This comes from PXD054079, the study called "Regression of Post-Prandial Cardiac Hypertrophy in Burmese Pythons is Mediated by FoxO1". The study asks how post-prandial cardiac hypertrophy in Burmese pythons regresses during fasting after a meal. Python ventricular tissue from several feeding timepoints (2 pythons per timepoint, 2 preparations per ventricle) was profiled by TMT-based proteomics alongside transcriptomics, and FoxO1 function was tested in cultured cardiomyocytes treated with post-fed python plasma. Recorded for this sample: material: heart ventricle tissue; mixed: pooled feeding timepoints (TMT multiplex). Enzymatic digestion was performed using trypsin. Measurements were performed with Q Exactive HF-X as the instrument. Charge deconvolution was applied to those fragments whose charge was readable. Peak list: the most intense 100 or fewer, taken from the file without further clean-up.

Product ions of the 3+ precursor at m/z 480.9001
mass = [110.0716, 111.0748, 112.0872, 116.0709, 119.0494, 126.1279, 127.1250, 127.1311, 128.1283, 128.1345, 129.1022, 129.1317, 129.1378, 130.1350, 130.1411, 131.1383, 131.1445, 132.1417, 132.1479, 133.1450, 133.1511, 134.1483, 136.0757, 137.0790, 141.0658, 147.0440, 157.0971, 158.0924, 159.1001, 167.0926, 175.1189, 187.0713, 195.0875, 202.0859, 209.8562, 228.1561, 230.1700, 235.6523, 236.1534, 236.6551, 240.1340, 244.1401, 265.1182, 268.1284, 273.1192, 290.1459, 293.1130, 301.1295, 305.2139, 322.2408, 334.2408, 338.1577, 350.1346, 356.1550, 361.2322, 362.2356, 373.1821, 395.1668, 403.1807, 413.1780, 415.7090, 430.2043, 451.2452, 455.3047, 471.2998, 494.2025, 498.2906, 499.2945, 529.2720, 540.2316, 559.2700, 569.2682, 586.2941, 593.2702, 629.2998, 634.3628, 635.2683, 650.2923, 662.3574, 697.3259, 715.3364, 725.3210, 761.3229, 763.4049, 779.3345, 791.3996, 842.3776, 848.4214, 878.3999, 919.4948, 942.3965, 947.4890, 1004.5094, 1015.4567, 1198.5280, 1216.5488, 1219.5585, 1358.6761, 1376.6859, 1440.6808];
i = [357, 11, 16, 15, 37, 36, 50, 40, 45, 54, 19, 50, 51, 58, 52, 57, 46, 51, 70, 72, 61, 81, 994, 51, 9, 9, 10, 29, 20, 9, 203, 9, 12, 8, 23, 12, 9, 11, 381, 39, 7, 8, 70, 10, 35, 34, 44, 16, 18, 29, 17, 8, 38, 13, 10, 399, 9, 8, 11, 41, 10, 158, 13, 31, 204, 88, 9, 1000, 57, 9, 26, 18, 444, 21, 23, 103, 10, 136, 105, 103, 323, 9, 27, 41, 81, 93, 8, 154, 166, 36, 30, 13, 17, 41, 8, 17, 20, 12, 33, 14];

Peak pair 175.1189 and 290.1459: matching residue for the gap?
The interval measures 115.0270 and matches aspartate (D), residue mass 115.0269.

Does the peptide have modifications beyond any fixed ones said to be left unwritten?
Yes (a TMTpro tag on the N-terminus and oxidation on M8).

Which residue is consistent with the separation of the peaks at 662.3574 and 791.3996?
The two peaks differ by 129.0422; this matches glutamate (E), residue mass 129.0426.

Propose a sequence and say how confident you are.
1. [+304.2071]-GHYEGVGM[+15.9949]DR (0.99)

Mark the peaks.
110.0716 immonium H, 111.0748 immonium H isotope, 112.0872 immonium R-NH3, 126.1279 reporter ion, 127.1250 reporter ion, 127.1311 reporter ion, 128.1283 reporter ion, 128.1345 reporter ion, 129.1022 internal GV-CO, 129.1317 reporter ion, 129.1378 reporter ion, 130.1350 reporter ion, 130.1411 reporter ion, 131.1383 reporter ion, 131.1445 reporter ion, 132.1417 reporter ion, 132.1479 reporter ion, 133.1450 reporter ion, 133.1511 reporter ion, 134.1483 reporter ion, 136.0757 immonium Y, 137.0790 immonium Y isotope, 157.0971 internal GV, 158.0924 y1-NH3, 175.1189 y1, 187.0713 internal EG, 265.1182 internal YE-CO, 273.1192 y2-NH3, 290.1459 y2, 293.1130 internal YE, 301.1295 internal HY, 305.2139 tag ion, 334.2408 a1, 350.1346 internal YEG, 362.2356 b1, 373.1821 y3-CH4SO, 415.7090 b5-H2O²⁺, 430.2043 y4-CH4SO, 471.2998 a2, 494.2025 y4, 499.2945 b2, 529.2720 y5-CH4SO, 540.2316 y9²⁺, 586.2941 y6-CH4SO, 593.2702 y5, 634.3628 a3, 650.2923 y6, 662.3574 b3, 715.3364 y7-CH4SO, 761.3229 y7-H2O, 763.4049 a4, 779.3345 y7, 791.3996 b4, 848.4214 b5, 878.3999 y8-CH4SO, 919.4948 a6, 942.3965 y8, 947.4890 b6, 1004.5094 b7, 1015.4567 y9-CH4SO, 1440.6808 precursor

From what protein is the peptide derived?
Nebulin-related-anchoring protein-like (LOC103055167, A0A9F2RCD1), residues 413 to 422.

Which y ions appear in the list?
y1, y2, y4, y5, y6, y7, y8 and y9.